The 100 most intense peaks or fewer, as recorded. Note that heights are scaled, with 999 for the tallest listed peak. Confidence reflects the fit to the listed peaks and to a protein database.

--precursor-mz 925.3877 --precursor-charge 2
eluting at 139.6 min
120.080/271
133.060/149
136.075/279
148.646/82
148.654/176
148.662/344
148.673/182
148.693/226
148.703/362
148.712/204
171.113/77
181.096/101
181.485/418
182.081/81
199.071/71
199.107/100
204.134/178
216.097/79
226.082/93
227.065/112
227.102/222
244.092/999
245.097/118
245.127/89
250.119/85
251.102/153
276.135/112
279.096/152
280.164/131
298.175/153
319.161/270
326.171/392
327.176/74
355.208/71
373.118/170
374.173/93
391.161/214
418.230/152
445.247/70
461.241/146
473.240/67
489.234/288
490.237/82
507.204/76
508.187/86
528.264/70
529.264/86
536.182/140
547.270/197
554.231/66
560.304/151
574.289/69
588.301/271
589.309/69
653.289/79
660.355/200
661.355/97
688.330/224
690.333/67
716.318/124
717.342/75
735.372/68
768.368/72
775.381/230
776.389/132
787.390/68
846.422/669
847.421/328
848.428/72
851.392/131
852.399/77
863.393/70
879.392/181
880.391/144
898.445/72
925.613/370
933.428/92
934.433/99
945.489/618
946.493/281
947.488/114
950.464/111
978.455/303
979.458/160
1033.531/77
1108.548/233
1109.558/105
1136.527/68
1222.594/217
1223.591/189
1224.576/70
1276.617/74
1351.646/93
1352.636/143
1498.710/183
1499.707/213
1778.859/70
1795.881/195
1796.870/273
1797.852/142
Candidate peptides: {"DYLDFLDDEEDQGIY": "65%", "none of these": "35%"}
Measured neutral mass: 1848.761 Da
Matched peaks: 136.08 is imm. Y, 120.08 is imm. F, 251.10 is a2, 279.10 is b2, 374.17 is b3-H2O, 182.08 is y1, 507.20 is b4

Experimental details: Source organism: Homo sapiens. Protease for the digest: trypsin. Tandem mass spectra were obtained on Orbitrap Eclipse.